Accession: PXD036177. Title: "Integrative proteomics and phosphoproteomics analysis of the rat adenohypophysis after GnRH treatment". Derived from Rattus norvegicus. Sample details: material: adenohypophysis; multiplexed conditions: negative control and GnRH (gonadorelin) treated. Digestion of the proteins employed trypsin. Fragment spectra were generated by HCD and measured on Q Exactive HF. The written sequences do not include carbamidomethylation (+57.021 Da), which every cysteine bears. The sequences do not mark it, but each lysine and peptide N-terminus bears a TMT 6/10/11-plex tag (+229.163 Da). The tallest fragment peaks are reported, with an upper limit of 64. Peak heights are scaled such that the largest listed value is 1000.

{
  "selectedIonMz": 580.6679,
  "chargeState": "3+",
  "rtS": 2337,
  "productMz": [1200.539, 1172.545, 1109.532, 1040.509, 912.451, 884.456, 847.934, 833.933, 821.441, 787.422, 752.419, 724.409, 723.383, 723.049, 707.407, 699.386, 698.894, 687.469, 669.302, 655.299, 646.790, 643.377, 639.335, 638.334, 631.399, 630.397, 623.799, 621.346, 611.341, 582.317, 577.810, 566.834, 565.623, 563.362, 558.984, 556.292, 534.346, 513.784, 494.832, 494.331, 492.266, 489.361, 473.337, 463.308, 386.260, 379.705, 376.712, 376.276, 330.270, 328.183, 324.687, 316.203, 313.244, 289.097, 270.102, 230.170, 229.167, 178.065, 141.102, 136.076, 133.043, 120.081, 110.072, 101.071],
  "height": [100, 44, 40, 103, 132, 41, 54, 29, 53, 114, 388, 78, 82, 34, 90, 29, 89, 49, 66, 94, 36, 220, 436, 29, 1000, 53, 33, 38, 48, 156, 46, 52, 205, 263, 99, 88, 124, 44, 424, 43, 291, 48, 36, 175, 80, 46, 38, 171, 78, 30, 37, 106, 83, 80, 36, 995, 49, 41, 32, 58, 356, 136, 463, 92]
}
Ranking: {"DLYHILENHK": "40%"}
Precursor neutral mass: 1738.982 Da
Explained peaks: y1 376.28, b3 621.35, b4^2 379.71, Imm-H 110.07, Imm-Y 136.08, cleaved tag 230.17